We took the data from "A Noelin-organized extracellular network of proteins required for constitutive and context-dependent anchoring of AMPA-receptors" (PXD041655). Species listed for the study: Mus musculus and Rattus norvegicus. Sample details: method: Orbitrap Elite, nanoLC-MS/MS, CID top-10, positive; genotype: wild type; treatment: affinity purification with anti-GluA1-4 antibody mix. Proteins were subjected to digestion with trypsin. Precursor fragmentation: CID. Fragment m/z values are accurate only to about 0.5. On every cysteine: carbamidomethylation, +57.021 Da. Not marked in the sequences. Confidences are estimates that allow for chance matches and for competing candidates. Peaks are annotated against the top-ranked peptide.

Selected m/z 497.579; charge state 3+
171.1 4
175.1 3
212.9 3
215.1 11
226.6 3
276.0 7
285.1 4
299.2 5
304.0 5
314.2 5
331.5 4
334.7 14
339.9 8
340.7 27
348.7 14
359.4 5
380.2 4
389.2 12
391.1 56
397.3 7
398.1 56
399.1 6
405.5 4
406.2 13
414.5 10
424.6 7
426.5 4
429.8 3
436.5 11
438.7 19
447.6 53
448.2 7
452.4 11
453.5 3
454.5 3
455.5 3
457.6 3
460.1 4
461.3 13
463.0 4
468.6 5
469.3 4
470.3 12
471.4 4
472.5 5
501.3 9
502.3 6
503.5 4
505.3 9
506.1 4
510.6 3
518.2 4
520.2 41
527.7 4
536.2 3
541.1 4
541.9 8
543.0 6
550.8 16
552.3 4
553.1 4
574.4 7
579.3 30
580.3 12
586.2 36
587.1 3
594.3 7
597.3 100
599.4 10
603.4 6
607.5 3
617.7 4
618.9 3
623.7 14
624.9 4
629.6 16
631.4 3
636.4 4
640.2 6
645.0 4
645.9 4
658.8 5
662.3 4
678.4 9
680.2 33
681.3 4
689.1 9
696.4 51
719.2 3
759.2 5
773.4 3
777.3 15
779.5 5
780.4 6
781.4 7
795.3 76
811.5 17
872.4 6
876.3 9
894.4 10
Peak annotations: 175.1 [y1 +R]; 391.1 [y3 +SE]; 520.2 [y4 +E]; 680.2 [y5 +C]; 795.3 [y6 +D]; 398.1 [y6^2]; 894.4 [y7 +V]; 447.6 [y7^2]; 597.3 [b5]; 696.4 [b6 +V]; 348.7 [b6^2]; 811.5 [b7 +D]; 406.2 [b7^2]; 550.8 [b9^2 +CE]; 662.3 [y5-18]; 777.3 [y6-18]; 389.2 [y6-18^2]; 438.7 [y7-18^2]; 579.3 [b5-18]; 470.3 [a4]
Proposed sequence: ERLVVVDCESER
Chance of being right: 99%
Explained intensity: 55%; Bonds covered: 6 of 11; Order not shown by the fragments: E1-V5, S10-E11